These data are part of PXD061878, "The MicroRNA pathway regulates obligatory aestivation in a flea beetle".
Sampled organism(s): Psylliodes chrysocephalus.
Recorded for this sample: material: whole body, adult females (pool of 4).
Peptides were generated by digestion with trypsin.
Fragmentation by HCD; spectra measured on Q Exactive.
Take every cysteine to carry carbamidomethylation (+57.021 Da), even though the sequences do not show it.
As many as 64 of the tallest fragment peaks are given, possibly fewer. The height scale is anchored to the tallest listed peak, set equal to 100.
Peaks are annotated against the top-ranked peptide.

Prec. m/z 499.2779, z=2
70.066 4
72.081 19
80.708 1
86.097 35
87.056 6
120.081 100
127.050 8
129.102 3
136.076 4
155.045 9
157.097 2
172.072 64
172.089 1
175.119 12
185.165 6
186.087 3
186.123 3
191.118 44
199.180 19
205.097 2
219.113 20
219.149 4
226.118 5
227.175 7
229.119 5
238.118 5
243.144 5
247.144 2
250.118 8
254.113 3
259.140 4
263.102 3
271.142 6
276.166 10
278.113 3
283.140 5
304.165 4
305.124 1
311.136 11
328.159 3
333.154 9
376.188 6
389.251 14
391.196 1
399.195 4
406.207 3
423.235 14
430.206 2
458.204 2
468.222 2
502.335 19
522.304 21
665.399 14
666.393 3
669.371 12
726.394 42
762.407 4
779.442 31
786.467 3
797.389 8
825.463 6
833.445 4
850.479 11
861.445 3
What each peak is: y1 (175.12), y2 (276.17), y3 (389.25), y4 (502.34), y5 (665.40), y6 (779.44), y7 (850.48), b2 (219.11), b3 (333.15), y2-NH3 (259.14), y6-NH3 (762.41), y7-NH3 (833.45), a2 (191.12), internal AN (186.09), internal LL-CO (199.18), internal LL (227.18), internal NY-CO (250.12), internal NY (278.11), internal NYL (391.20), Imm-L/I (86.10), Imm-N (87.06), Imm-F (120.08), Imm-Y (136.08)
Best candidate: FANYLLTR [99%]
Calculated monoisotopic mass: 996.5393 Da | Mass error: +2.0 ppm | Intensity explained: 55% | Cleavages seen: 7 of 7 | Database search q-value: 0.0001 | Protein: Dolichyl-diphosphooligosaccharide--protein glycosyltransferase subunit 2 (PSYICH_LOCUS5376, A0A9P0CQR2) | Protein positions: 236-243 | Taxon: Psylliodes chrysocephalus | Residues whose order the peaks leave open: none